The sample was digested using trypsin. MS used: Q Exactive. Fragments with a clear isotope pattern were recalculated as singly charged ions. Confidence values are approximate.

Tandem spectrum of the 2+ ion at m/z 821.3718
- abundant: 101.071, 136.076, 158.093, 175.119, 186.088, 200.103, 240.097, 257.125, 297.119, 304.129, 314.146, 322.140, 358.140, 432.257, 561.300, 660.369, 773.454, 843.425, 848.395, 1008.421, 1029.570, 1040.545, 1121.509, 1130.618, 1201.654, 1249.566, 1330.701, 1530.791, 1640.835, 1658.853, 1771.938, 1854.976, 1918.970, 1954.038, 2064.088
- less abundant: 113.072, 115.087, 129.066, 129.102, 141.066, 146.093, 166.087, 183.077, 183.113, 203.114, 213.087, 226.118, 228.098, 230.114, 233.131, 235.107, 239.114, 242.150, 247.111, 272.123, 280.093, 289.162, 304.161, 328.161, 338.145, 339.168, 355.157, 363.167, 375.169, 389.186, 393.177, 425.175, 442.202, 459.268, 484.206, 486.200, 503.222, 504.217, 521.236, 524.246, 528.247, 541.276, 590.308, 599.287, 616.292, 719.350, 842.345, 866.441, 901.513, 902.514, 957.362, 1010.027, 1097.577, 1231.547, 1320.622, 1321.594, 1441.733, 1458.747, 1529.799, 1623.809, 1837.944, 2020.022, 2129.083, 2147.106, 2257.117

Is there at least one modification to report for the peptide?
Yep: carbamidomethylation on C7.

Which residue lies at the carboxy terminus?
Arginine, symbol R.

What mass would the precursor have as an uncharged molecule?
Subtract 1.00728 from the m/z and multiply the result by 2: 1640.729 Da.

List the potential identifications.
  ASYAQIC(cam)EEMGINR 99%

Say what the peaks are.
mz,ion
175.119,y1 +R
289.162,y2 +N
459.268,y4 +GI
590.308,y5 +M
719.350,y6 +E
848.395,y7 +E
1008.421,y8 +C(cam)
1121.509,y9 +I
1249.566,y10 +Q
322.140,b3 +ASY
393.177,b4 +A
521.236,b5 +Q
158.093,y1-NH3
1231.547,y10-H2O
141.066,b2-H2O
304.129,b3-H2O
375.169,b4-H2O
503.222,b5-H2O
363.167,int. YAQ
101.071,imm. Q
136.076,imm. Y

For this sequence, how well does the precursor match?
Calculated m/z: 821.3716; error: +0.2 ppm.

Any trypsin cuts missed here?
No, none.

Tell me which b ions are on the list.
b3, b4 and b5.